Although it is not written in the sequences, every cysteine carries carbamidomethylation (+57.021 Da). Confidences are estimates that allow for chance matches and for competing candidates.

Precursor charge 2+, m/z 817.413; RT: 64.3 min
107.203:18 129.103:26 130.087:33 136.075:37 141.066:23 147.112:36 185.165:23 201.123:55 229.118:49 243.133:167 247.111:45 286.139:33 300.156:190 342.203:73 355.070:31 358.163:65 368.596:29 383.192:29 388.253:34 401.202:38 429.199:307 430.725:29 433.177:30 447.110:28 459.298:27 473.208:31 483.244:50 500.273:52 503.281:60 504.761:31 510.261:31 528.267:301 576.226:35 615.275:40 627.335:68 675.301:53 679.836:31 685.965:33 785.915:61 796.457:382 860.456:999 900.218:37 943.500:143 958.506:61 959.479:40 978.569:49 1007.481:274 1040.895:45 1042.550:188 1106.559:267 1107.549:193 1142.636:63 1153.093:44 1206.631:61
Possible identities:
  ADLEVVM[Oxidation]PM[Oxidation]IDAAVK, 0.99
Mods: oxidation on M7 and oxidation on M9
Chemical formula: C70H120N16O24S2
Calculated mass: 1632.8103 Da
Share of listed intensity explained: 70%
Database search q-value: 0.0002
Annotated peaks:
| m/z | ion |
|---|---|
| 129.10 | y1-H2O+ |
| 130.09 | y1-NH3+ |
| 147.11 | y1+ |
| 201.12 | internal DL-CO |
| 229.12 | internal DL |
| 243.13 | internal LE |
| 247.11 | internal VM[Oxidation] |
| 300.16 | b3+ |
| 342.20 | internal LEV |
| 358.16 | internal DLE |
| 388.25 | y4+ |
| 401.20 | a4+ |
| 429.20 | b4+ |
| 430.73 | y8++ |
| 473.21 | internal PM[Oxidation]ID |
| 500.27 | a5+ |
| 503.28 | y5+ |
| 510.26 | b5-H2O+ |
| 528.27 | b5+ |
| 627.34 | b6+ |
| 796.46 | y8-CH4SO+ |
| 860.46 | y8+ |
| 1007.48 | y9+ |
| 1106.56 | y10+ |

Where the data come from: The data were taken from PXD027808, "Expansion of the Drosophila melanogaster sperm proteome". Biological source: Drosophila melanogaster. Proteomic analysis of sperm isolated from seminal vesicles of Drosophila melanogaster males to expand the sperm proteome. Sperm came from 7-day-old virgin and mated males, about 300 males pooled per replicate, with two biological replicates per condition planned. Sample details: strain: w1118; material: sperm from seminal vesicles; time: 7 days old; medium: cornmeal medium. enzyme=trypsin. The instrument was Q Exactive.